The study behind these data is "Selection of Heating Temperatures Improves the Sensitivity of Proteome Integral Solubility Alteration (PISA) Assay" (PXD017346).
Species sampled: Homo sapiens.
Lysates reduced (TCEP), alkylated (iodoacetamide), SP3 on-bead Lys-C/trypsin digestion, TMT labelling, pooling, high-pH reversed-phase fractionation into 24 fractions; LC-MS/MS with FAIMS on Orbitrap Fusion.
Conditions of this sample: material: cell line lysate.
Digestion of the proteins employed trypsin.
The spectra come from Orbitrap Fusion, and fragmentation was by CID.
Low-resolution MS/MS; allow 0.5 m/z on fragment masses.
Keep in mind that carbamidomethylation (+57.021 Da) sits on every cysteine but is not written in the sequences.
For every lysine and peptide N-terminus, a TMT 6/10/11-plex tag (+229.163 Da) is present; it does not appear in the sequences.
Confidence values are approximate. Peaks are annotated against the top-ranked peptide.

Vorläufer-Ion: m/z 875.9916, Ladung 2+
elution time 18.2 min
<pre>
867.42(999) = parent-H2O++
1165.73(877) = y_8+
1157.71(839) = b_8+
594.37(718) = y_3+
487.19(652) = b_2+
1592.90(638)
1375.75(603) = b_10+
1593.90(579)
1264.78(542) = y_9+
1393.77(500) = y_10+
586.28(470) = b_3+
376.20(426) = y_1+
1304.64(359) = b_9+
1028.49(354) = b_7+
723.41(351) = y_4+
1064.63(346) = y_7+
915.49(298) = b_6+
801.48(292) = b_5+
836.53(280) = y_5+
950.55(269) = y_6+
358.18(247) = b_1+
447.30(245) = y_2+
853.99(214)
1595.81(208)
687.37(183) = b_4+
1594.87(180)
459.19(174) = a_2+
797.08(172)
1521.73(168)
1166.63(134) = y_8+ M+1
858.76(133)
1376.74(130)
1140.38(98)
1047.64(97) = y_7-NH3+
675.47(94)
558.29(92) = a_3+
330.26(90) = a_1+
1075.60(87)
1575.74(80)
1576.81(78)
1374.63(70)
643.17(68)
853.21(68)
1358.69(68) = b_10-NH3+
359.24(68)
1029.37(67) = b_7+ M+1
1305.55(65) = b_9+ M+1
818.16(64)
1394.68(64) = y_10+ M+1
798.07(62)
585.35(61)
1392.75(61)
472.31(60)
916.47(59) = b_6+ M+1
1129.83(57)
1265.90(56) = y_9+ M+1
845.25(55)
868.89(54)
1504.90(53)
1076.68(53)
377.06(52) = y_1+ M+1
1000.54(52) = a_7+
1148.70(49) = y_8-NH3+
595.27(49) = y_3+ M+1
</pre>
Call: QEVTNNLEFAK (0.99)
Formula: C72[13C]8H129N17[15N]2O24 | Calculated mass: 1749.9667 Da | Species: Homo sapiens | Observed mass: 1749.969 Da | Specificity: one end was not made by the enzyme